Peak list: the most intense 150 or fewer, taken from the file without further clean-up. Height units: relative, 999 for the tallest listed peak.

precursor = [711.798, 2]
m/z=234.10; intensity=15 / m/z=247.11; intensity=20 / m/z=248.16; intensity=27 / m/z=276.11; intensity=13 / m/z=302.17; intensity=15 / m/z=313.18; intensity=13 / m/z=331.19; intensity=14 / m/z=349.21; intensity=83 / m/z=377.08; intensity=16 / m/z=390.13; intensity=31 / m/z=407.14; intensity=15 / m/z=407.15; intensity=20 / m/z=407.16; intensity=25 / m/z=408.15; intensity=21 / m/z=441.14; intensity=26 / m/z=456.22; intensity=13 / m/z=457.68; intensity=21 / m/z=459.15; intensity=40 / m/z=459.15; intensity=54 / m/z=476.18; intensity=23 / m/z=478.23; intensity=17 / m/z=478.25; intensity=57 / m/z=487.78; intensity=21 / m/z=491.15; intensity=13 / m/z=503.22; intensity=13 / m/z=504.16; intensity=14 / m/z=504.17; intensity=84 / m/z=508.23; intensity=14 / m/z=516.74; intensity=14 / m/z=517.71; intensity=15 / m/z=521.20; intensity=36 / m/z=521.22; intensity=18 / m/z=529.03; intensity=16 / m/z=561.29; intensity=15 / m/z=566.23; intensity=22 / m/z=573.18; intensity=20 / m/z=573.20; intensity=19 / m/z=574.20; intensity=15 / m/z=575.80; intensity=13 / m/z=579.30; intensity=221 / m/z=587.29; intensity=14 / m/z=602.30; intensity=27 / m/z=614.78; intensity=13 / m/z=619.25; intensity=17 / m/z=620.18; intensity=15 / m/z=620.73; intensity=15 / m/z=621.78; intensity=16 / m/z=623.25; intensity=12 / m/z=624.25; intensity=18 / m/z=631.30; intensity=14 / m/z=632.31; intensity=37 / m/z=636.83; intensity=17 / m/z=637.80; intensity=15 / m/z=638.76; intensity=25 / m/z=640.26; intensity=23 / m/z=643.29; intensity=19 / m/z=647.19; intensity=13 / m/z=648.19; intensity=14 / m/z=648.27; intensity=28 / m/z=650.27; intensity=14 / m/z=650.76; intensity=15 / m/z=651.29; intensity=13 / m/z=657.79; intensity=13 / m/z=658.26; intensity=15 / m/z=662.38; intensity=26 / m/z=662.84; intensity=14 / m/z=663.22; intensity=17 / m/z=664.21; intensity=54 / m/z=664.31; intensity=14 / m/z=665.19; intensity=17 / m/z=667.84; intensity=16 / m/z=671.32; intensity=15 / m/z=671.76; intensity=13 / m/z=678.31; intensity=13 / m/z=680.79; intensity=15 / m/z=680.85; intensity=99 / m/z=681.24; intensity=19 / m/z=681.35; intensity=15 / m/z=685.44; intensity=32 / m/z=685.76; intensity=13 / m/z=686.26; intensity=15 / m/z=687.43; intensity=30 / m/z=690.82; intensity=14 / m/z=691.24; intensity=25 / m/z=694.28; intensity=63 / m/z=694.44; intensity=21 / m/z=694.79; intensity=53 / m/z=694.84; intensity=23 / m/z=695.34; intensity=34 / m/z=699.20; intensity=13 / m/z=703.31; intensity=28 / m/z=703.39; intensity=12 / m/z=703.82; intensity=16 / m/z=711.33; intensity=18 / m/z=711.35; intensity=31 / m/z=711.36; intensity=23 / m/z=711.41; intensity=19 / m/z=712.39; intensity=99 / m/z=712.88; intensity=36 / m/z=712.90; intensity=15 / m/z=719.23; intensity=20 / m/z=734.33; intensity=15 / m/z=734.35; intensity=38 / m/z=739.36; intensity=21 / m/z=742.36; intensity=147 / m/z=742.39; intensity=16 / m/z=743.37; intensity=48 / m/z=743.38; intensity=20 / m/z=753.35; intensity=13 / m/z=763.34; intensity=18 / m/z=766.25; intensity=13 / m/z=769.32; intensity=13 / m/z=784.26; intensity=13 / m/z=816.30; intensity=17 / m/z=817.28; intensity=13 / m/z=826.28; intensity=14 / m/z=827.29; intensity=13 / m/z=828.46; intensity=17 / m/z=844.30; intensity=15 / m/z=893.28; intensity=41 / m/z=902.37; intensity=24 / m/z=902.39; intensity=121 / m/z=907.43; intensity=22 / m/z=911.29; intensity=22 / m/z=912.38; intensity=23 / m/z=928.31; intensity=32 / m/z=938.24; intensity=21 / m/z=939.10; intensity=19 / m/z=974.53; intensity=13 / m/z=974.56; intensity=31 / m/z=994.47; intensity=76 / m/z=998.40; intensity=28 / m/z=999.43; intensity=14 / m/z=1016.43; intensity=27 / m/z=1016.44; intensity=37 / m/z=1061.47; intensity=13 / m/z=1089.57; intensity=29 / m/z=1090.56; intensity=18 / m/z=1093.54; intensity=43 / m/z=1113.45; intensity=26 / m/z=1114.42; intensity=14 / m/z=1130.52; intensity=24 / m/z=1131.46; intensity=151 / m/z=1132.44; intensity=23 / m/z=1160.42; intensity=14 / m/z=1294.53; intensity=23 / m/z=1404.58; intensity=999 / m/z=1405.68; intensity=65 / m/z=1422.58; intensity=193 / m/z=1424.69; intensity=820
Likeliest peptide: QYDNC(+57.02)YTETTK 0.99
Modifications: carbamidomethylation on C5 | Calculated mass: 1421.5769 Da | Matched intensity: 26% | Backbone bonds with an ion: 9 of 10 | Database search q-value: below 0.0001 | Observed mass: 1421.581 Da
Fragment matches: 579.30 y5 | 1422.58 p | 1131.46 y9 | 742.36 y6 | 902.39 y7 | 504.17 b4-NH3 | 349.21 y3 | 478.25 y4 | 664.21 b5-NH3 | 743.37 y6+i | 1016.44 y8 | 521.20 b4 | 928.31 b7-NH3 | 390.13 b3-NH3 | 248.16 y2 | 1113.45 y9-H2O | 407.16 b3 | 638.76 y10-H2O(2+) | 1294.53 y10 | 566.23 y9(2+) | 681.24 b5 | 663.22 b5-H2O | 816.30 a6 | 561.29 y5-H2O | 844.30 b6 | 826.28 b6-H2O | 1114.42 y9-NH3 | 331.19 y3-H2O | 827.29 b6-H2O+i

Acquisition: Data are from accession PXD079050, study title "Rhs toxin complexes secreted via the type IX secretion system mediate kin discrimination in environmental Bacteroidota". Source species: Chryseobacterium nematophagum. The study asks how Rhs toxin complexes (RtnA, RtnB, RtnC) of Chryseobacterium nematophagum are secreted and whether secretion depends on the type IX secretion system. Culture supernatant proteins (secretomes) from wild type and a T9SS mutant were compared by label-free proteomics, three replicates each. Sample details: material: culture supernatant (secreted proteins); genotype: wild type; time: overnight culture; extract: TCA precipitation. Enzyme used for proteolysis: trypsin. Spectrometer: timsTOF HT.